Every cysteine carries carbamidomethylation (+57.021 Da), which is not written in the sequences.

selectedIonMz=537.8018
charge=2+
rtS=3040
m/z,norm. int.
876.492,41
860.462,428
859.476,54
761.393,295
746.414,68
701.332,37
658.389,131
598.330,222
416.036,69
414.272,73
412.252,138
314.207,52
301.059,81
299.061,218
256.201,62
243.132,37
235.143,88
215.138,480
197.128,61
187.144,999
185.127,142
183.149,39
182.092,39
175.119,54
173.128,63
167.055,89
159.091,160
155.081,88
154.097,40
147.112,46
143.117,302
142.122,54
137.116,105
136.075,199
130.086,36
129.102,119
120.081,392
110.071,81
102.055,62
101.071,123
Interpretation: TIVYWGIGR(+10.01)
Confidence: firm
Alternative assignments: none close
Modifications: a heavy SILAC label on R9 | Chemical formula: C45[13C]6H77N9[15N]4O12 | Calculated monoisotopic mass: 1073.5897 Da | Share of listed intensity explained: 54% | Bonds covered: 5 of 8 | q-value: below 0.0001 | Protein: DNA mismatch repair protein Msh6 (MSH6, P52701) | Position in protein: 966-974 | Organism: Homo sapiens
Interpreted peaks:
immonium Y	136.075
immonium W	159.091
y1	185.127
a2	187.144
b2-18	197.128
b2	215.138
b3	314.207
y4	412.252
y5	598.330
y6	761.393
y7	860.462

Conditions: The specimen is from Homo sapiens. Sample details: strain: HEK293T; material: nuclear extract pull-down; extract: mononucleosome pull-down, in-gel digest; bait: H2AK119ub1 mononucleosome and unmodified H2A mononucleosome mixed. Protein digestion was performed with trypsin. Recorded with HCD fragmentation (instrument: Q Exactive).